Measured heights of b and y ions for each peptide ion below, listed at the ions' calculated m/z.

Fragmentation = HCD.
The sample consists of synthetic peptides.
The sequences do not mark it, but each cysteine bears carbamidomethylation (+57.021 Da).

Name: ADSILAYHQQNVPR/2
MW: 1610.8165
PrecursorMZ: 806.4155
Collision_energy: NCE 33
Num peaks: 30
175.119 10 y1
187.071 13 b2
272.172 54 y2
274.103 58 b3
371.240 10 y3
387.187 30 b4
439.733 29 y7++
485.283 13 y4
500.271 15 b5
521.265 18 y8++
556.783 28 y9++
571.309 11 b6
613.342 61 y5
621.299 4 b11++
669.867 9 y11++
713.383 26 y12++
734.372 4 b7
741.400 60 y6
770.897 5 y13++
871.431 8 b8
878.459 100 y7
999.489 5 b9
1041.522 88 y8
1112.560 97 y9
1127.548 3 b10
1225.644 58 y10
1241.591 6 b11
1338.728 2 y11
1340.659 8 b12
1425.760 2 y12

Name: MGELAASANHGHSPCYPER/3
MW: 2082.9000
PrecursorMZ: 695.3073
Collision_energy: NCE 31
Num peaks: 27
175.119 9 y1
189.069 29 b2
318.112 55 b3
401.214 13 y3
411.184 5 y6++
431.196 6 b4
502.233 4 b5
523.230 2 y8++
551.740 2 y9++
564.278 6 y4
620.270 13 y10++
677.291 7 y11++
712.810 12 y12++
724.308 2 y5
756.326 52 y13++
791.844 83 y14++
821.361 36 y6
827.363 100 y15++
883.905 43 y16++
908.393 24 y7
948.426 8 y17++
976.937 40 y18++
1045.452 13 y8
1102.474 24 y9
1239.532 5 y10
1353.575 2 y11
1582.682 2 y14

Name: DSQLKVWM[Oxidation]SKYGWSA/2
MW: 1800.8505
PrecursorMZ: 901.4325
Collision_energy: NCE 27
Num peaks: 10
331.125 75 b3
444.209 75 b4
671.372 100 b6
798.378 25 y7
813.393 50 b13++
856.909 50 b14++
857.452 50 b7
945.413 25 y8
1131.493 75 y9
1230.561 25 y10

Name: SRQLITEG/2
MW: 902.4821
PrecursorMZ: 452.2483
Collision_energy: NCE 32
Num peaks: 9
205.082 9 y2
244.140 9 b2
306.130 14 y3
350.211 17 b6++
372.199 23 b3
485.283 100 b4
598.367 86 b5
699.415 40 b6
828.457 4 b7

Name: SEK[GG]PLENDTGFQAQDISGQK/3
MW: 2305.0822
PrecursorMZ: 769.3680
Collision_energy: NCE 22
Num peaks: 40
147.113 10 y1
217.082 10 b2
332.193 18 y3
388.201 4 y7++
419.225 28 y4
423.719 9 y8++
459.220 87 b3
487.749 19 y9++
514.238 6 b8++
532.309 12 y5
561.283 19 y10++
564.762 14 b9++
589.794 8 y11++
593.273 7 b10++
640.318 13 y12++
647.336 24 y6
666.807 17 b11++
669.357 10 b5
697.831 4 y13++
730.836 39 b12++
754.852 11 y14++
766.355 23 b13++
775.394 53 y7
798.399 19 b6
819.374 7 y15++
830.384 13 b14++
846.432 100 y8
887.898 8 b15++
912.442 5 b7
924.442 87 y17++
944.440 7 b16++
974.490 53 y9
1027.469 13 b8
1045.511 15 y18++
1080.496 5 b19++
1121.559 9 y10
1128.517 13 b9
1178.580 20 y11
1185.538 18 b10
1332.607 14 b11

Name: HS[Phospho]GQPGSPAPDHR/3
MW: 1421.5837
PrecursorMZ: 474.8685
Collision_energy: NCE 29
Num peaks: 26
156.593 1 y2++
175.119 9 y1
245.576 3 b4++
262.632 30 y4++
294.102 9 b5++
298.151 4 y5++
305.065 6 b2
312.178 83 y2
322.613 13 b6++
346.677 36 y6++
362.086 1 b3
366.129 11 b7++
390.193 4 y7++
414.655 2 b8++
427.205 5 y3
467.230 3 y9++
490.145 97 b4
524.258 100 y4
595.295 27 y5
644.219 22 b6
692.347 80 y6
731.251 21 b7
779.379 9 y7
836.401 4 y8
899.341 2 b9
933.454 1 y9